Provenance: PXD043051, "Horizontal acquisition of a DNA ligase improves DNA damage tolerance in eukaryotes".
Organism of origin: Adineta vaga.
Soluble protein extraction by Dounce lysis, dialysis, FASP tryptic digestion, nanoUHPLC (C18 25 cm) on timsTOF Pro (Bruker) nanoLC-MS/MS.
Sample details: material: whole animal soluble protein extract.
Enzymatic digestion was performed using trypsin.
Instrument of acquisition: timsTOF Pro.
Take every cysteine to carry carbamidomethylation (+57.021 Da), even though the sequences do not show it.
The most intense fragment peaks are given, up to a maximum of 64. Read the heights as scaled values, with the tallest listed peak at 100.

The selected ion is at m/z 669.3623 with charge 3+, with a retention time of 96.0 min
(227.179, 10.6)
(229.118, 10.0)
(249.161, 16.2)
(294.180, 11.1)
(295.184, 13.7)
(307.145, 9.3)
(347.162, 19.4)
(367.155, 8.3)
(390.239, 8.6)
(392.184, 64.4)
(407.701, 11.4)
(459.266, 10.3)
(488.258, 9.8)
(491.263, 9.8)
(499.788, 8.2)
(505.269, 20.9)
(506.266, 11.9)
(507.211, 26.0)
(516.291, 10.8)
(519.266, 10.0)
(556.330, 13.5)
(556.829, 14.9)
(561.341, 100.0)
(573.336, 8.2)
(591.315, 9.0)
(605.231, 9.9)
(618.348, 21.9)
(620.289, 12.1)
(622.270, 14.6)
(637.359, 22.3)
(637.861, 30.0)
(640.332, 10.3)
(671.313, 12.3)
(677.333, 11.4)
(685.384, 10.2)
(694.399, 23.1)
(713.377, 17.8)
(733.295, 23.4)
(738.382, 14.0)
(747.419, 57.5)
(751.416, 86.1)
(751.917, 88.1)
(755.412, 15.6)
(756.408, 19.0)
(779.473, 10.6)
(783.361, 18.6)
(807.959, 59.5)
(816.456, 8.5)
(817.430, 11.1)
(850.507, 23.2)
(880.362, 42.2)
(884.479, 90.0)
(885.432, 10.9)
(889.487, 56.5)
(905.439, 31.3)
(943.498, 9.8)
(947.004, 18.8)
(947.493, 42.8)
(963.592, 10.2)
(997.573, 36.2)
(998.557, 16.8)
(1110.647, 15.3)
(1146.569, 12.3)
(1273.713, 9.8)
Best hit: LDYIDLYLIHWPVAFK
Reliability: 0.99
Runners-up: nothing close
Theoretical neutral mass: 2005.0713 Da; Precursor mass error: -3.1 ppm; Share of listed intensity explained: 56%; Bond coverage: 12 of 15; Precursor neutral mass: 2005.065 Da
Fragment matches:
| m/z | ion |
|---|---|
| 294.180 | y2 |
| 561.341 | y5 |
| 747.419 | y6 |
| 884.479 | y7 |
| 997.573 | y8 |
| 1110.647 | y9 |
| 1273.713 | y10 |
| 637.359 | y10(2+) |
| 751.416 | y12(2+) |
| 807.959 | y13(2+) |
| 889.487 | y14(2+) |
| 947.004 | y15(2+) |
| 229.118 | b2 |
| 392.184 | b3 |
| 505.269 | b4 |
| 620.289 | b5 |
| 685.384 | y11-17(2+) |
| 390.239 | LYL internal |
| 507.211 | DYID internal |
| 637.861 | y10(2+)+i |
| 751.917 | y12(2+)+i |